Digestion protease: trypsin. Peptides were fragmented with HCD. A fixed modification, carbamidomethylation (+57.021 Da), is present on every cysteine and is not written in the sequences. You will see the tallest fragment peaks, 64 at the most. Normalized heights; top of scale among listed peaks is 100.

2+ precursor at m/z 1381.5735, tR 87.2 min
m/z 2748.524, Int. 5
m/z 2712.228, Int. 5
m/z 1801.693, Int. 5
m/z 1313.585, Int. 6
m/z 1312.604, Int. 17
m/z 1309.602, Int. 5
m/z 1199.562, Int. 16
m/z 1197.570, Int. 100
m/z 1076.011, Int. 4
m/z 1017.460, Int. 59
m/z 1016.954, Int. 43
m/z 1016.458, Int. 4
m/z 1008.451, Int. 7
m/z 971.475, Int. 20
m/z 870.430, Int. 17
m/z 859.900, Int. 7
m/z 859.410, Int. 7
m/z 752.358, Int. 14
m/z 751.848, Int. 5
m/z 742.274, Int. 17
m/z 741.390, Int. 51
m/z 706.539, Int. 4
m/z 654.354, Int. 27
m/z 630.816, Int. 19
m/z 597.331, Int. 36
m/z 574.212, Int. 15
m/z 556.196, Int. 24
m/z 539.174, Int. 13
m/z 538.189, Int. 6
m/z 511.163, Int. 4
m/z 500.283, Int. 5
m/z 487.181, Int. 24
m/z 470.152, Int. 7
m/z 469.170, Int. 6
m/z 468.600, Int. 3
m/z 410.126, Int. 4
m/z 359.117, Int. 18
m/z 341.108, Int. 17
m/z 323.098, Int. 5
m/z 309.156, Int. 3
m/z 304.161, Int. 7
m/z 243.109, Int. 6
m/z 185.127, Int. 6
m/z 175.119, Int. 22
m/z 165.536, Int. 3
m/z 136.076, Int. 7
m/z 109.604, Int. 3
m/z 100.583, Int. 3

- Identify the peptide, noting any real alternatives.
  (+42.01)-SDNQSWNSSGSEEDPETESGPPVER
Assignment confidence: very high

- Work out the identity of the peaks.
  {"y1+": 175.12, "int. NQ": 243.11, "y2+": 304.16, "b3-H2O+": 341.11, "b3+": 359.12, "b4-H2O+": 469.17, "b4-NH3+": 470.15, "b4+": 487.18, "y4+": 500.28, "b5-H2O+": 556.20, "b5+": 574.21, "y5+": 597.33, "y6+": 654.35, "y7+": 741.39, "b6-H2O+": 742.27, "y8+": 870.43, "y9+": 971.48, "y11+": 1197.57, "y12+": 1312.60}

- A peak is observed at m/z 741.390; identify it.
  The ion y7+ gives the peak at m/z 741.390; it corresponds to the last 7 residues (SGPPVER), charge 1+.

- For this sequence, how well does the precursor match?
  A theoretical m/z of 1381.5684 puts the error at +3.7 ppm.

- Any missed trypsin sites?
  Zero missed sites.